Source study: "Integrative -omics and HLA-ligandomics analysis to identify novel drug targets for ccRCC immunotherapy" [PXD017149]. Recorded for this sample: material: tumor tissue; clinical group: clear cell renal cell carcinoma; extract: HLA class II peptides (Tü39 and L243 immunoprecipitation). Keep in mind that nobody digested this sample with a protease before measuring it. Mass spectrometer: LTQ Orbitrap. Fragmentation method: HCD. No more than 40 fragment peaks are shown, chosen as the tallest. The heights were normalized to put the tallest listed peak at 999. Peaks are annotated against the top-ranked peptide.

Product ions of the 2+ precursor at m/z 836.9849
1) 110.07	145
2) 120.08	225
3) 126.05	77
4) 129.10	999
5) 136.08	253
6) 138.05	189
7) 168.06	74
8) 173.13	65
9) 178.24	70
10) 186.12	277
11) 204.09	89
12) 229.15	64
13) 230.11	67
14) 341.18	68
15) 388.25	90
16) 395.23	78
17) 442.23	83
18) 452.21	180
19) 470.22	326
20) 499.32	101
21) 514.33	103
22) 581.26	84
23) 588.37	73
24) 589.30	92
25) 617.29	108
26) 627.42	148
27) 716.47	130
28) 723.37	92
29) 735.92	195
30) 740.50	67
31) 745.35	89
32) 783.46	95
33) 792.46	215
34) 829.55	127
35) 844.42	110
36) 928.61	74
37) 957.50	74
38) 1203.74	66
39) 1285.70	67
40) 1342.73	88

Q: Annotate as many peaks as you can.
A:
| m/z | ion |
|---|---|
| 388.25 | y4 |
| 588.37 | y6 |
| 716.47 | y7 |
| 829.55 | y8 |
| 928.61 | y9 |
| 1203.74 | y11 |
| 341.18 | b3 |
| 470.22 | b4 |
| 617.29 | b5 |
| 745.35 | b6 |
| 844.42 | b7 |
| 957.50 | b8 |
| 1285.70 | b11 |
| 1342.73 | b12 |
| 735.92 | b13²⁺ |
| 792.46 | b14²⁺ |
| 452.21 | b4-H2O |
| 783.46 | b14-H2O²⁺ |
| 442.23 | a4 |
| 589.30 | a5 |
| 186.12 | int. GK |
| 120.08 | F immonium |

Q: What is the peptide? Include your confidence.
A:
- (pyro)-QTKEFQVLKSLGKLA 99%

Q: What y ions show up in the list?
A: y4, y6, y7, y8, y9 and y11.

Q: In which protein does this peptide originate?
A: Beta-galactoside alpha-2,6-sialyltransferase 1 (ST6GAL1, P15907), residues 41 to 55.

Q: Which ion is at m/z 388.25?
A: m/z 388.25: y4, the last 4 residues (GKLA), charge 1+.